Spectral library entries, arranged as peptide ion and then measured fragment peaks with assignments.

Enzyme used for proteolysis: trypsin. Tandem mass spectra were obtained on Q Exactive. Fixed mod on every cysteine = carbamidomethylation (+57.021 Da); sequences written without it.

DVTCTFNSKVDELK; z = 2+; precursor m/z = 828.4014
130.086[35] = y1-NH3
136.075[39]
143.118[14]
147.113[52] = y1
155.081[21]
158.092[8]
171.076[16]
175.119[60]
183.148[12]
187.107[100] = a2
201.123[21] = internal VT
214.982[52]
215.102[56] = b2
215.139[13] = internal EL-CO
226.118[18]
243.133[8] = internal EL
260.196[30] = y2
262.085[31] = internal TC
298.138[14] = b3-H2O
316.150[24] = b3
371.228[17] = y3-H2O
389.239[12] = y3
496.760[14]
504.268[25] = y4
555.288[13]
603.331[16] = y5
612.308[21]
670.826[20] = y11++
721.349[31] = y12++
784.434[19]
818.462[24] = y7
853.440[20]
932.503[44] = y8
992.516[84]
1079.569[44] = y9
1162.615[14] = y10-H2O
1166.088[14]
1180.623[40] = y10
1340.647[19] = y11
1441.692[21] = y12
Chance of being right: 0.99

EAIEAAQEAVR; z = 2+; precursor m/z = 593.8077
130.086[13]
136.075[36]
147.112[18]
155.081[15]
157.133[16] = internal AI-CO
158.092[12] = y1-NH3
173.091[32] = a2
175.118[67] = y1
183.076[20] = b2-H2O
185.128[12] = internal AI
201.086[59] = b2
201.123[10]
215.138[20] = internal IE-CO
226.118[11]
235.107[9]
243.133[20] = internal IE
268.164[19]
272.122[18] = internal EAA
288.202[11]
296.159[16] = b3-H2O
314.169[13] = b3
345.223[13] = y3
355.069[7]
385.208[6] = internal AIEA
425.201[10] = b4-H2O
474.265[17] = y4
557.624[10]
557.955[13]
558.292[6]
585.299[8]
589.340[13]
602.323[25] = y5
673.359[60] = y6
685.436[9]
702.425[25]
744.397[100] = y7
801.492[23]
855.429[17] = y8-H2O
873.439[99] = y8
986.523[23] = y9
Chance of being right: 0.99

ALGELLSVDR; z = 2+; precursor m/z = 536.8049
130.086[16]
136.075[26]
147.112[21]
157.133[66] = a2
159.076[11] = internal GE-CO
171.112[15] = internal LG
173.128[12] = internal LS-CO
175.119[59] = y1
185.128[25] = b2
187.071[15] = internal GE
200.139[10]
201.123[33] = internal LS
203.102[15]
214.592[11]
214.605[13]
215.138[17]
228.134[9]
229.117[11]
242.149[14] = b3
299.061[30]
300.154[19] = internal LGE
302.772[5]
371.192[7] = b4
383.191[8]
389.214[7] = y3
415.036[10]
419.214[3]
441.244[3]
471.255[9]
476.245[35] = y4
589.330[41] = y5
603.370[6]
631.359[11]
699.365[9]
702.412[37] = y6
721.362[3]
831.456[9] = y7
870.464[6] = y8-H2O
888.476[100] = y8
972.460[12]
Chance of being right: 0.99

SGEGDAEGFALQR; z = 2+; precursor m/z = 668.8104
130.086[13]
136.075[29]
143.118[11]
145.060[21] = b2
147.112[22]
159.076[11] = internal GE-CO
173.128[11]
175.119[60] = y1
187.071[23] = internal GE
187.144[11]
201.123[17]
212.102[9]
215.138[13]
229.118[10]
237.123[12]
244.092[9] = internal GEG
246.156[10]
258.144[11]
272.171[18]
274.103[12] = b3
303.176[14] = y2
352.132[8]
416.260[14] = y3
428.140[14] = b5-H2O
487.298[35] = y4
634.366[16] = y5
657.402[15]
691.387[100] = y6
785.459[21]
810.454[15]
820.429[55] = y7
891.466[58] = y8
914.508[17]
960.470[9]
961.474[17]
985.542[22]
992.555[10]
1006.498[20] = y9
1062.590[8]
1063.514[53] = y10
Chance of being right: 0.99